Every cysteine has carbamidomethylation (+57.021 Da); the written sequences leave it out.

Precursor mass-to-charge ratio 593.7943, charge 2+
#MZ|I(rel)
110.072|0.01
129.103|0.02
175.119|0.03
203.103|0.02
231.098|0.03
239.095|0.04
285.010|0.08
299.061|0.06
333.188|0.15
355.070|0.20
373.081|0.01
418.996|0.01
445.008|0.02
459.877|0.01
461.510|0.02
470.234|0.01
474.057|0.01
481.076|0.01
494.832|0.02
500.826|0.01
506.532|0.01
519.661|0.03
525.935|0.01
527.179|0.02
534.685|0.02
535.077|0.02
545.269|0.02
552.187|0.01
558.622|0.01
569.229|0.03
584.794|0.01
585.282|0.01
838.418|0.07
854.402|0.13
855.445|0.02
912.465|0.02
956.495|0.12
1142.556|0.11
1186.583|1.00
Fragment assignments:
175.119  y1
203.103  a2
231.098  b2
333.188  y3
470.234  y9-NH3(2+)
545.269  y5
584.794  parent-H2O(2+)
585.282  parent-NH3(2+)
838.418  y8-NH3
854.402  b8
855.445  y8
956.495  y9
1186.583  parent
Ranking:
  TETPGRPDTGR (confident, 99%)
PTMs: none
Chemical formula: C47H79N17O19
Share of listed intensity explained: 66%
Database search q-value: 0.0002
Protein: PAB1-binding protein 1 (PBP1, Q57UZ7)
Position in protein: 98-108
Species: Trypanosoma brucei
Residues whose order the peaks leave open: T1-E2, P4-R6, P7-D8, T9-G10

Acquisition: Sampled organism(s): Trypanosoma brucei. The peptides result from digestion with trypsin. Data acquired on Q Exactive. Processing: isotope clusters collapsed and converted to charge 1; other peaks left as measured.